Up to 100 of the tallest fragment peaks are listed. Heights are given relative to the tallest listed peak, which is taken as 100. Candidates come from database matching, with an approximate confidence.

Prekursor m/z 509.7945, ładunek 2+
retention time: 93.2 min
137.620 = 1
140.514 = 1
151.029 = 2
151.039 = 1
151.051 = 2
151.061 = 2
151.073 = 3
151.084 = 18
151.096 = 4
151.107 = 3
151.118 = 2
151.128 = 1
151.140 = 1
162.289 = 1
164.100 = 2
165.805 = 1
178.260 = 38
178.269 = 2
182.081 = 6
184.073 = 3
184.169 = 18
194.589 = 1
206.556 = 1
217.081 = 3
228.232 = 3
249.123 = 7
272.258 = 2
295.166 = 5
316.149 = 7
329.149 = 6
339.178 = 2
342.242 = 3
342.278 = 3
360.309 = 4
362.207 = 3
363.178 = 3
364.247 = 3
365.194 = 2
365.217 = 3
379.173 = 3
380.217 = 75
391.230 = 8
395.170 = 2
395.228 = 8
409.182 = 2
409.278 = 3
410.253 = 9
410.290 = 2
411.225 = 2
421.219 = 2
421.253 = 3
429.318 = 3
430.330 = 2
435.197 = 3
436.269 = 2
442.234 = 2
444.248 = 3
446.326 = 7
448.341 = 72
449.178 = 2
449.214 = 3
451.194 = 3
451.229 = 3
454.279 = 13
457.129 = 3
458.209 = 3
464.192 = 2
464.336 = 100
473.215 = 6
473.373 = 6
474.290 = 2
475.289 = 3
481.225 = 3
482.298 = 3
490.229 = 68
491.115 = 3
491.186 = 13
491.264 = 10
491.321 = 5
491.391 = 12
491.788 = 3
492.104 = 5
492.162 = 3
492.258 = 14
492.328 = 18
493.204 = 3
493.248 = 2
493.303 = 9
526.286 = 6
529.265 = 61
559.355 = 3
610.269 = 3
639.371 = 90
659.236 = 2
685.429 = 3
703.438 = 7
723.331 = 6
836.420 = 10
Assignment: SEVPIIFTL (probable)
Theoretical neutral mass: 1017.5746 Da; Precursor error: -0.2 ppm; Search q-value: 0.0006; Protein match: Solute carrier family 52, riboflavin transporter, member 3 (SLC52A3, Q9NQ40); Position in protein: 70-78; Organism: Homo sapiens
Identified fragments:
mz,ion
217.081,b2
316.149,b3
362.207,y3-H2O
380.217,y3
475.289,y4-H2O
493.303,y4
526.286,b5
639.371,b6
685.429,y6-H2O
703.438,y6

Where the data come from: The sample analysed here came from Homo sapiens. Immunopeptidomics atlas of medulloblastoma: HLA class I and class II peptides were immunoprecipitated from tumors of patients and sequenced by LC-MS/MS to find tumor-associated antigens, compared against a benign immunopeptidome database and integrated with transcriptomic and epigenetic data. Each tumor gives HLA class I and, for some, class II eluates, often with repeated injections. Take into account that no protease digestion was applied to these peptides. Run on Orbitrap Fusion Lumos, fragmented with CID.